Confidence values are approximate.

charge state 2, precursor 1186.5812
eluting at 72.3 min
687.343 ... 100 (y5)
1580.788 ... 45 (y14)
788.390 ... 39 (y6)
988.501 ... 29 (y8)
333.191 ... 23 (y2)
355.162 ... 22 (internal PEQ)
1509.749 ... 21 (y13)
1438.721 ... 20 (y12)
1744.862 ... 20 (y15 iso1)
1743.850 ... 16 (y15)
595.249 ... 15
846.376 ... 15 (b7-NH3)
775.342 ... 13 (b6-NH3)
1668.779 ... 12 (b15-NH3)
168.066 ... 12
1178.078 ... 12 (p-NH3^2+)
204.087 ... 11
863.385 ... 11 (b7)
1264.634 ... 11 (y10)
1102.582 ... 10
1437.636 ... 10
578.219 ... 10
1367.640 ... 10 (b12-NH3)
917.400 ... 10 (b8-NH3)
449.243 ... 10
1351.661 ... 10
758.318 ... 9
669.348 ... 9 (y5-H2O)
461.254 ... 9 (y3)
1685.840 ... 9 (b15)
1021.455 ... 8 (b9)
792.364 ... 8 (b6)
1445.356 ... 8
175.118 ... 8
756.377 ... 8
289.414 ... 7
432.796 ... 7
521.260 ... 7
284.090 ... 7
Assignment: QSNNK[+57.0215]YAASSYLSLTPEQWK (60%); alternatively [+57.0215]-QSNNKYAASSYLSLTPEQWK (5%); alternatively another sequence or form (35%)
Neutral mass: 2371.148 Da

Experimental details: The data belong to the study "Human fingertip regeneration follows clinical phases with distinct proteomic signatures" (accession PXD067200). Species: Homo sapiens. The protease here was trypsin. The measurements were made on Q Exactive HF.